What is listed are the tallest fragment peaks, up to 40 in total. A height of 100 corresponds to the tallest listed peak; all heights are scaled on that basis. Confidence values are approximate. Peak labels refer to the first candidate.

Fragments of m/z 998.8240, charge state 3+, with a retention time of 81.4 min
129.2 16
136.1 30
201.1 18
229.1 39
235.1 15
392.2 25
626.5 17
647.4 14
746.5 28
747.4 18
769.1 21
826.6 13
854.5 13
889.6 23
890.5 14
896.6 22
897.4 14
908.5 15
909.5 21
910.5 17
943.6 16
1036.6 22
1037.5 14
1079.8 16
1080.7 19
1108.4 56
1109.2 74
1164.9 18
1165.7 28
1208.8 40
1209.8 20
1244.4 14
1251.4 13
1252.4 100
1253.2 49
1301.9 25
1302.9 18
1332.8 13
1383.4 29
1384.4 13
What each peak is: imm Y (136.1); a2 (201.1); b2 (229.1); b3 (392.2); b6-H2O (647.4); y6 (746.5); y19++ (1080.7); b11 (1108.4); y20++ (1109.2); y21++ (1165.7); y22++ (1208.8); y23++ (1252.4)
Interpretation: VEYVSSLGSSVRNPCCPEDILPYPTIR, fairly high
PTMs: none; Calculated monoisotopic mass: 2993.4627 Da; Precursor mass error: -4.2 ppm; Explained intensity: 48%; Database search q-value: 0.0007

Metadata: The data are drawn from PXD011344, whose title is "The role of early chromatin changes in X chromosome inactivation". The sample is from Mus musculus. Recorded for this sample: strain: TX1072 female embryonic stem cell line or derived clone; material: embryonic stem cell nuclear extract; extract: anti-FLAG immunoprecipitation, on-bead digest. Enzyme used for proteolysis: trypsin. Fragmentation: HCD; instrument: Orbitrap Fusion. Fragment tolerance: 0.5 m/z.